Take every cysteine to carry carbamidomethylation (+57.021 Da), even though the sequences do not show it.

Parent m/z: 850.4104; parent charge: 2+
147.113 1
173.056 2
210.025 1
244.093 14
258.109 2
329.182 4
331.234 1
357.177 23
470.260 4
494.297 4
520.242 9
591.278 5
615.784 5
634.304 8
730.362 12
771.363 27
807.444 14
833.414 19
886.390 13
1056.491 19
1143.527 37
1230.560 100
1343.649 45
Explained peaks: {"y1": 147.113, "y6": 634.304, "y7": 771.363, "y8": 886.390, "y10": 1056.491, "y11": 1143.527, "y12": 1230.560, "y12^2": 615.784, "y13": 1343.649, "b1": 173.056, "b2": 244.093, "b3": 357.177, "b4": 470.260, "y10-NH3^2": 520.242, "a3": 329.182}
Top hit: [Carbamyl]-EALLSSAVDHGSDEVK
Probability correct: 0.85
Alternative assignments: none close
PTMs: carbamylation on the N-terminus
Chemical formula: C70H114N20O29
Calculated mass: 1698.8061 Da
Precursor mass error: +0.1 ppm
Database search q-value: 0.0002
Source protein: T-complex protein 1 subunit beta (CCT2, P78371)
Residues: 139-154
Taxon: Homo sapiens

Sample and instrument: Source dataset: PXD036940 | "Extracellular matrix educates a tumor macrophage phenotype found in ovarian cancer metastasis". Source organism: Homo sapiens. Conditions of this sample: clinical group: ovarian cancer metastasis; extract: ECM enrichment, urea solubilization, trypsin digest. The peptides come from proteins digested with trypsin. Recorded on Q Exactive.